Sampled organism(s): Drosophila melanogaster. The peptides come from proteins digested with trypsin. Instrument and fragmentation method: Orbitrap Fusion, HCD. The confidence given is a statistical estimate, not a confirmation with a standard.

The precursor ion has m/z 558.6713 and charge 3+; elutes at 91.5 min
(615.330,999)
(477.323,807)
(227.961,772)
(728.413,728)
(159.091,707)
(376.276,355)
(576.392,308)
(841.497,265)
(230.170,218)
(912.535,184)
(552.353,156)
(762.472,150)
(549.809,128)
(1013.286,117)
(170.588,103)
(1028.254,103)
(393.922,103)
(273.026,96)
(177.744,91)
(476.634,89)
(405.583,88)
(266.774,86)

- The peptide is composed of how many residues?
  The peptide has 11 residues.

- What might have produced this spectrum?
  (+229.16)-QAADIIAWVTK(+229.16), probability 99%

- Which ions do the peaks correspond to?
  {"159.091": "immonium W", "230.170": "intact tag", "376.276": "y1", "477.323": "y2", "576.392": "y3", "615.330": "b4", "728.413": "b5", "762.472": "y4", "841.497": "b6", "912.535": "b7"}

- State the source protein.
  Protein disulfide-isomerase (Pdi, P54399), residues 121 to 131.

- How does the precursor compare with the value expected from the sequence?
  A theoretical m/z of 558.6712 puts the error at +0.2 ppm.

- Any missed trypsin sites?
  Count: 0.

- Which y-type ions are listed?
  y1, y2, y3 and y4.